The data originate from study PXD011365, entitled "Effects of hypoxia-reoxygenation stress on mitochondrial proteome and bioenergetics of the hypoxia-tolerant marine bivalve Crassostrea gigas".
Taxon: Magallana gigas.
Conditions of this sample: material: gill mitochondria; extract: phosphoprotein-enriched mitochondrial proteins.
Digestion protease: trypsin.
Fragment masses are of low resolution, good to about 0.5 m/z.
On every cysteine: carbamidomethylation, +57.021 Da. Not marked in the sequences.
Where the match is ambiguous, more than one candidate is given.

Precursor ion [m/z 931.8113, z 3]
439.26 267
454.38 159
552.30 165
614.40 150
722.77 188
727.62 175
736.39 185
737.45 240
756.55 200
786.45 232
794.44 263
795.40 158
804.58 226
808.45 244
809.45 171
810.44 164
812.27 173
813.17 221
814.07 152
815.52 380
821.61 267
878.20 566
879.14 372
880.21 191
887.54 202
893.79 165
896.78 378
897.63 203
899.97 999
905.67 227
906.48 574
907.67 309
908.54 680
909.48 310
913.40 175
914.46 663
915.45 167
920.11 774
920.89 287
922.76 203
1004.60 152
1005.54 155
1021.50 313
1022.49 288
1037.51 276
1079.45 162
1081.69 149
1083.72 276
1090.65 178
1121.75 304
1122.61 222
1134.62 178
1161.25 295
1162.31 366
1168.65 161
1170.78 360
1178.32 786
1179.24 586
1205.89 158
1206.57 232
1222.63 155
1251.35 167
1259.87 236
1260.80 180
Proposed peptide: LNLLCGNGALEQTSSTLLNNQIYTR
Reliability: very likely
Modifications: only the fixed ones | Formula: C118H197N35O41S | Calculated mass: 2792.4127 Da | Error: -0.2 ppm | Matched intensity: 31% | Observed mass: 2792.412 Da | Residues whose order the peaks leave open: L1-L4, G6-A9, L10-S14, S15-T16, N20-Q21, T24-R25
Annotation:
439.26 → y3
454.38 → b4
552.30 → y4
614.40 → b5
736.39 → b14 2+
794.44 → y6
795.40 → y6 isotope
821.61 → b16-H2O 2+
878.20 → b17-H2O 2+
908.54 → y7
909.48 → y7 isotope
913.40 → b9
1021.50 → y8
1090.65 → y20 2+
1121.75 → b21 2+
1134.62 → y9
1170.78 → y21 2+
1178.32 → b22 2+
1259.87 → b23 2+